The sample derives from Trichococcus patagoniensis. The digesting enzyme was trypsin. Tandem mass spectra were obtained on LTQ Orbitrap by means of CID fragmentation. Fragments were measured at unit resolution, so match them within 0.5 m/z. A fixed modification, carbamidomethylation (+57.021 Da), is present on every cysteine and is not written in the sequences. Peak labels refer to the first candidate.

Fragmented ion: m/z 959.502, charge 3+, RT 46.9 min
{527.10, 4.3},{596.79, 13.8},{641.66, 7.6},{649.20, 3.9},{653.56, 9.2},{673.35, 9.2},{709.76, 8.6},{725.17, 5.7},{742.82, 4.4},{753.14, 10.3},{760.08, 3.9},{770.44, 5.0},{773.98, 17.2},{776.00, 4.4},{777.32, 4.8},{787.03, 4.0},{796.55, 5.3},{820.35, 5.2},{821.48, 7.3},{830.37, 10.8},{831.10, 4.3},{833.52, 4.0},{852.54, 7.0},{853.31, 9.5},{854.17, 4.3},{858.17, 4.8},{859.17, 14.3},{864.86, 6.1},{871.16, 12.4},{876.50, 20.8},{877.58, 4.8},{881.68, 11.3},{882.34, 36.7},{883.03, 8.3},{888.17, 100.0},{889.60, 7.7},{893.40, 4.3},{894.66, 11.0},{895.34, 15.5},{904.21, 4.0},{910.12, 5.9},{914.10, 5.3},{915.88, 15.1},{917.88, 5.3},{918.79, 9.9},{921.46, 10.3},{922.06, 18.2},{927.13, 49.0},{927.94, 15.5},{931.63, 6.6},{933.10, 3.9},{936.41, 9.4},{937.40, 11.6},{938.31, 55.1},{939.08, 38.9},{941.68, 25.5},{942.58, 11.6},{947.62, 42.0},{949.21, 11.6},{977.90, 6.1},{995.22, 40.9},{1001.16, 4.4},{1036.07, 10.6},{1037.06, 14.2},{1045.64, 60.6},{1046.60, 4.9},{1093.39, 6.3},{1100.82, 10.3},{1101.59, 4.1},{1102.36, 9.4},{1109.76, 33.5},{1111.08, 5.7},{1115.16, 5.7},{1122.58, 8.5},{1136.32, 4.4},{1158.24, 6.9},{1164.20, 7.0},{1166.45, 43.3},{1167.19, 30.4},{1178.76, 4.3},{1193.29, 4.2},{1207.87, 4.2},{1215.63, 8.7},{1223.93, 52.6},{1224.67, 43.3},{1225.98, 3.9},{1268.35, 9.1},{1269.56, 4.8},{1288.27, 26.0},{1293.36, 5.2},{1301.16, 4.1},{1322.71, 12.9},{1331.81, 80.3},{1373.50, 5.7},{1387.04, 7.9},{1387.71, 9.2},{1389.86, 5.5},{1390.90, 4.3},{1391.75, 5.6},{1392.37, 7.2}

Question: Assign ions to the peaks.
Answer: [(673.35, "y7"), (820.35, "y8"), (921.46, "y9"), (596.79, "y11^2+"), (653.56, "y12^2+"), (709.76, "y13^2+"), (773.98, "y14^2+"), (830.37, "y15^2+"), (895.34, "y16^2+"), (938.31, "y17^2+"), (995.22, "y18^2+"), (1045.64, "y19^2+"), (1109.76, "y20^2+"), (1166.45, "y21^2+"), (1223.93, "y22^2+"), (1288.27, "y23^2+"), (1331.81, "y24^2+"), (922.06, "y25^3+"), (1100.82, "y20-H2O^2+"), (888.17, "y24^3+ or b8")]

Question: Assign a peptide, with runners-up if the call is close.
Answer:
* LTSQDNQTLSELQLLRDTFGTTAAPR, 99%

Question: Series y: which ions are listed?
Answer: y7, y8, y9, y11, y12, y13, y14, y15, y16, y17, y18, y19, y20, y21, y22, y23, y24 and y25.